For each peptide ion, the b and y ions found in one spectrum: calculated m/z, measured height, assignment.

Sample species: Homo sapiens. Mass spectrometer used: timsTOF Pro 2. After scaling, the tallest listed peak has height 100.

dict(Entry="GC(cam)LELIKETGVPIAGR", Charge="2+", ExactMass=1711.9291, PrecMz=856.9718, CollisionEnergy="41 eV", productMz=[303.18, 331.14, 460.19, 513.31, 573.27, 612.38, 669.40, 686.35, 770.45, 899.49, 943.49, 1027.59, 1044.54, 1101.56, 1140.67, 1200.63, 1253.76, 1382.80, 1410.77], i=[58, 37, 54, 100, 50, 28, 42, 20, 56, 34, 7, 5, 18, 25, 28, 15, 7, 6, 5], ann=["y(3)", "b(3)", "b(4)", "y(5)", "b(5)", "y(6)", "y(7)", "b(6)", "y(8)", "y(9)", "b(8)", "y(10)", "b(9)", "b(10)", "y(11)", "b(11)", "y(12)", "y(13)", "b(13)"])

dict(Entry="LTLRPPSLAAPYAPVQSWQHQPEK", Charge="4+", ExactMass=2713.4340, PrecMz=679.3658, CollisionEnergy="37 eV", productMz=[276.16, 373.21, 439.78, 475.30, 484.32, 501.27, 638.33, 682.34, 717.86, 765.46, 847.92, 952.46, 1020.62, 1039.50], i=[31, 17, 37, 34, 44, 45, 24, 100, 44, 17, 28, 20, 19, 21], ann=["y(2)", "y(3)", "b(8)++", "b(9)++", "b(4)", "y(4)", "y(5)", "y(11)++", "y(12)++", "b(7)", "y(14)++", "y(7)", "b(10)", "y(8)"])

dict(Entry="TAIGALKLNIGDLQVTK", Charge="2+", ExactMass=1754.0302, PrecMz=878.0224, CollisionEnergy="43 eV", productMz=[286.18, 347.23, 414.23, 527.32, 588.37, 655.41, 703.40, 760.42, 768.50, 873.50, 882.54, 987.55, 995.62, 1100.63, 1167.67, 1228.73, 1341.81, 1408.82, 1412.85, 1469.87, 1507.88], i=[31, 65, 93, 42, 100, 23, 64, 99, 42, 21, 25, 12, 43, 11, 21, 45, 21, 25, 10, 35, 11], ann=["b(3)", "y(3)", "b(5)", "b(6)", "y(5)", "b(7)", "y(6)", "y(7)", "b(8)", "y(8)", "b(9)", "y(9)", "b(10)", "y(10)", "b(12)", "y(11)", "y(12)", "b(14)", "y(13)", "y(14)", "b(15)"])

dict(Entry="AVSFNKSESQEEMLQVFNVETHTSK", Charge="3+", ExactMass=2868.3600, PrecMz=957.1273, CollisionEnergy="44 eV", productMz=[335.19, 472.25, 519.26, 539.76, 573.30, 581.30, 604.28, 647.35, 668.80, 702.34, 734.32, 854.90, 904.43, 915.45, 960.46, 1062.52, 1068.50, 1161.59, 1176.06, 1289.65, 1467.64], i=[15, 49, 17, 85, 89, 55, 82, 61, 89, 54, 39, 94, 70, 49, 49, 20, 34, 44, 100, 63, 58], ann=["y(3)", "y(4)", "b(5)", "b(10)++", "y(5)", "y(10)++", "b(11)++", "b(6)", "b(12)++", "y(6)", "b(13)++", "b(15)++", "b(16)++", "y(8)", "y(16)++", "y(9)", "y(18)++", "y(10)", "y(20)++", "y(11)", "b(13)"])

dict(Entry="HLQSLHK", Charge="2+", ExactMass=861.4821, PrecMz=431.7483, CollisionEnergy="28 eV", productMz=[251.15, 397.26, 466.24, 484.29, 716.38, 725.43], i=[22, 22, 62, 62, 12, 100], ann=["b(2)", "y(3)", "b(4)", "y(4)", "b(6)", "y(6)"])

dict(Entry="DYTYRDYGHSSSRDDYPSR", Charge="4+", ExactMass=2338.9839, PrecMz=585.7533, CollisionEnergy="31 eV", productMz=[359.20, 522.27, 541.75, 585.26, 629.76, 637.29, 653.79, 682.30, 752.32, 763.83, 814.34, 852.36, 977.40, 1034.42], i=[48, 79, 28, 48, 29, 100, 22, 91, 65, 73, 36, 55, 12, 71], ann=["y(3)", "y(4)", "y(9)++", "y(10)++", "b(10)++", "y(5)", "y(11)++", "y(12)++", "y(6)", "y(13)++", "b(6)", "b(14)++", "b(7)", "b(8)"])

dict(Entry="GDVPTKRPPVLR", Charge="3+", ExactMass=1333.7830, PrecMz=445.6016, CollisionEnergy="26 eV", productMz=[272.12, 369.24, 433.29, 483.81, 484.32, 532.34, 581.38, 581.87], i=[6, 20, 21, 35, 15, 100, 24, 15], ann=["b(3)", "y(6)++", "y(7)++", "y(8)++", "y(4)", "y(9)++", "y(5)", "y(10)++"])

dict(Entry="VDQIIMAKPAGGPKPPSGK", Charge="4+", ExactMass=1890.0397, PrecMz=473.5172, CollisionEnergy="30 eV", productMz=[291.17, 343.16, 355.71, 388.22, 412.73, 448.25, 456.25, 485.27, 496.78, 560.83, 569.33, 613.37, 661.87, 710.42, 824.46, 895.50, 896.49, 992.55, 1120.65], i=[25, 10, 43, 48, 43, 89, 40, 100, 49, 63, 31, 39, 38, 19, 9, 16, 93, 40, 7], ann=["y(3)", "b(3)", "y(7)++", "y(4)", "y(9)++", "y(10)++", "b(4)", "y(5)", "y(11)++", "y(12)++", "b(5)", "y(6)", "y(14)++", "y(7)", "y(9)", "y(10)", "y(18)++", "y(11)", "y(12)"])

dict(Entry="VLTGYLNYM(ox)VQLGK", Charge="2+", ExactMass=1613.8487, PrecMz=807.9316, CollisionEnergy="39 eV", productMz=[213.16, 317.22, 371.23, 445.28, 534.29, 544.35, 647.38, 691.38, 854.44, 924.48, 968.49, 1081.57, 1170.59, 1244.63, 1298.64, 1301.66, 1402.70], i=[29, 100, 70, 40, 14, 30, 33, 7, 41, 39, 18, 7, 13, 13, 29, 14, 30], ann=["b(2)", "y(3)", "b(4)", "y(4)", "b(5)", "y(5)", "b(6)", "y(6)", "y(7)", "b(8)", "y(8)", "y(9)", "b(10)", "y(10)", "b(11)", "y(11)", "y(12)"])

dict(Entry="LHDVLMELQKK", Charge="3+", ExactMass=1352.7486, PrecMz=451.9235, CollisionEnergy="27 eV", productMz=[251.15, 258.68, 275.21, 366.18, 403.27, 465.25, 516.35, 578.33, 645.39, 776.43], i=[41, 51, 43, 100, 64, 27, 25, 56, 44, 13], ann=["b(2)", "y(4)++", "y(2)", "b(3)", "y(3)", "b(4)", "y(4)", "b(5)", "y(5)", "y(6)"])

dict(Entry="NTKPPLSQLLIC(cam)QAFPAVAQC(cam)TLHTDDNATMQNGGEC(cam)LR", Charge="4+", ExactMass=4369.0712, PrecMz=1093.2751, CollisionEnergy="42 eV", productMz=[175.12, 490.28, 583.26, 651.38, 683.38, 691.32, 782.93, 856.46, 979.56, 1064.46, 1092.64, 1160.99, 1205.73, 1281.56, 1330.09, 1403.62, 1439.14, 1583.18, 1639.73], i=[76, 100, 40, 12, 57, 64, 46, 54, 44, 44, 32, 13, 12, 35, 71, 29, 87, 33, 51], ann=["y(1)", "b(9)++", "y(10)++", "b(6)", "b(12)++", "y(6)", "b(14)++", "b(15)++", "b(9)", "y(9)", "b(10)", "y(20)++", "b(11)", "y(23)++", "y(24)++", "y(25)++", "y(26)++", "y(28)++", "y(29)++"])